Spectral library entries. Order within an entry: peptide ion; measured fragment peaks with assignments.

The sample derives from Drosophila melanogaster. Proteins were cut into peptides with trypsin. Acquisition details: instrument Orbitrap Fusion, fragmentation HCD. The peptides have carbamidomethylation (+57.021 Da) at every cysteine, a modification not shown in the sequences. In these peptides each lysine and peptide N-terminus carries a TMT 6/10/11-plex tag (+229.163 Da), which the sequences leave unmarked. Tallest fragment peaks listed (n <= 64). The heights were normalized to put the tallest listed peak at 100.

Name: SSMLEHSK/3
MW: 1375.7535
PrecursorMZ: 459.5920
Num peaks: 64
110.071 100 imm. H
120.081 5
136.075 9
166.061 3
175.156 2
176.159 3
188.159 3
197.128 5
198.631 2
212.629 5
218.150 3
221.103 4
221.160 2
225.098 4 HS internal
227.963 6
230.170 40 intact tag
249.098 4 EH-H2O internal
254.143 3
257.171 5
267.108 4 EH internal
289.207 2 a1
291.681 9 y3-H2O^2
300.687 13 y3^2
316.190 7
317.202 6 b1
330.187 5
330.688 6
347.197 3
376.240 5 a2
376.275 36 y1
386.223 4 b2-H2O
404.233 28 b2
424.287 3
434.729 3
445.297 3 y2-H2O
453.588 3 parent-H2O^3
457.733 3 b6^2
463.307 57 y2
473.291 6
487.307 3
501.287 3
504.335 3
505.317 13
507.280 14 a3
513.334 4
517.262 2 b3-H2O
535.274 44 b3
582.357 3 y3-H2O
600.366 16 y3
604.388 3
609.857 2
610.356 3
611.362 3
611.859 3
620.363 8 a4
643.339 3
648.358 21 b4
659.367 3
667.397 3
729.407 4 y4
749.405 9 a5
760.471 11
777.400 21 b5
843.524 2
Est. probability: 0.99